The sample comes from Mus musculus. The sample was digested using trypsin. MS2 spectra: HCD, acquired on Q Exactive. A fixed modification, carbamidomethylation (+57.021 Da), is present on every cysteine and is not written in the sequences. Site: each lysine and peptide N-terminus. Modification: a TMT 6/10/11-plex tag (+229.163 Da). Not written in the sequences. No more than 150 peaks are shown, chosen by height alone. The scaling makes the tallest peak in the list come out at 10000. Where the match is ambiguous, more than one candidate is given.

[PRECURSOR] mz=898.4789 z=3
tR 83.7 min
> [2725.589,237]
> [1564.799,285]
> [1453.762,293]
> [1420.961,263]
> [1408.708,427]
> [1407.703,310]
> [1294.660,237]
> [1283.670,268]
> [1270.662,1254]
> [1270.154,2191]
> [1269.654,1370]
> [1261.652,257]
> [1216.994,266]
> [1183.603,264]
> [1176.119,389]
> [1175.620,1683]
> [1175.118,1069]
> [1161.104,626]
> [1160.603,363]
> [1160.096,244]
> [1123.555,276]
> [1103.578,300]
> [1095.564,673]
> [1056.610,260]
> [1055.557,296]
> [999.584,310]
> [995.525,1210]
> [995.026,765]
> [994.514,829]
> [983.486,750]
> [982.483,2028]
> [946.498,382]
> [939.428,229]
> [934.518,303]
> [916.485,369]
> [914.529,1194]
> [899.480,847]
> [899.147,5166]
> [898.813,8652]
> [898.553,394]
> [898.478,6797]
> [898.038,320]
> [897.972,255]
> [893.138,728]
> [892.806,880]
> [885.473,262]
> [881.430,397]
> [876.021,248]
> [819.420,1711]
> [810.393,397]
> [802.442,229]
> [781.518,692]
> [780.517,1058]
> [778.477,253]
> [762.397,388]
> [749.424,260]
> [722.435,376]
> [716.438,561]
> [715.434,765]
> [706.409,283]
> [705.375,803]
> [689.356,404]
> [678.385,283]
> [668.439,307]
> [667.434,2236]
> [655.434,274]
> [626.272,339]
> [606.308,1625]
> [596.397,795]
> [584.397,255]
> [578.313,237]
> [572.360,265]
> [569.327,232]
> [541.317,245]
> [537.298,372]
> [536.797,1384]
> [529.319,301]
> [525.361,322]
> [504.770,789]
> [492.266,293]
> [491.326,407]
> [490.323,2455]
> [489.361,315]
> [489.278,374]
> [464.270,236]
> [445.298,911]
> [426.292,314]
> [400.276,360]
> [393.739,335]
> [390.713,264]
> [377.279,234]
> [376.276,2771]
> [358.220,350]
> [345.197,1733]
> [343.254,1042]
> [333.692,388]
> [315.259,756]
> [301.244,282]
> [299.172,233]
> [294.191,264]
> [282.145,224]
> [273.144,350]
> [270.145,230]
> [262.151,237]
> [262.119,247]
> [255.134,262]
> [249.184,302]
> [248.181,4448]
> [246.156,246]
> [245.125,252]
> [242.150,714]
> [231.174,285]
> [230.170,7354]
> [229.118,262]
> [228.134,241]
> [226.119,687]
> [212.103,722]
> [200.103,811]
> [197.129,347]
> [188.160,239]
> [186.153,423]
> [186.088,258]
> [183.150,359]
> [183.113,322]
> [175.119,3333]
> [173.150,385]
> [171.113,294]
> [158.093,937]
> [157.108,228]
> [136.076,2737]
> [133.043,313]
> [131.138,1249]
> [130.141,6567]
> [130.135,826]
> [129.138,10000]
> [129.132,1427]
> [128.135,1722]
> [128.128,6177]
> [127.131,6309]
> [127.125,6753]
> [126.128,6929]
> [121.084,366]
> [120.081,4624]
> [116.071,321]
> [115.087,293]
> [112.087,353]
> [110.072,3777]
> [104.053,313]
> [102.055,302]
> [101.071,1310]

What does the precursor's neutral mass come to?
2692.415 Da, calculated as (m/z − 1.00728) × 3.

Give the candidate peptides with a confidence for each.
DFNVGGYIQAVLDRNLAENISR
P(correct): 0.99

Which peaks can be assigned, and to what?
y1+ at 175.119; y2+ at 262.151; y4+ at 489.278; y6+ at 689.356; y7+ at 802.442; y8+ at 916.485; y9++ at 536.797; y21++ at 1175.118; b1+ at 345.197; b2+ at 492.266; b3+ at 606.308; b4+ at 705.375; b5+ at 762.397; b6+ at 819.420; b7+ at 982.483; b8+ at 1095.564; b10+ at 1294.660; b15++ at 946.498; b19++ at 1160.096; y1-H2O+ at 157.108; y1-NH3+ at 158.093; y2-NH3+ at 245.125; y9-NH3+ at 1055.557; y11-NH3+ at 1283.670; a2+ at 464.270; a3+ at 578.313; prec-NH3+++ at 892.806; prec+++ at 898.478; internal QAV at 299.172; imm(Q) at 101.071; imm(E) at 102.055; imm(R-NH3) at 112.087; imm(F) at 120.081; imm(Y) at 136.076; tag ion at 230.170; reporter at 126.128; reporter at 127.125; reporter at 127.131; reporter at 128.128; reporter at 128.135; reporter at 129.132; reporter at 129.138; reporter at 130.135; reporter at 130.141; reporter at 131.138; imm(F) isotope at 121.084; tag ion isotope at 231.174; y9++ isotope at 537.298; prec-NH3+++ isotope at 893.138; prec+++ isotope at 898.813; prec+++ 2nd isotope at 899.147; prec+++ 3rd isotope at 899.480; b7+ isotope at 983.486; b19++ isotope at 1160.603; b19++ 2nd isotope at 1161.104; y21++ isotope at 1175.620; y21++ 2nd isotope at 1176.119

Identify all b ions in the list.
b1, b2, b3, b4, b5, b6, b7, b8, b10, b15 and b19.

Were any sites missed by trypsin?
1 (after R14).

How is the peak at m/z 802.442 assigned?
Ion: y7+. m/z: 802.442. Corresponds to the last 7 residues (LAENISR), charge 1+.

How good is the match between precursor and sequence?
Compared with the calculated m/z (898.4785), the error amounts to +0.5 ppm.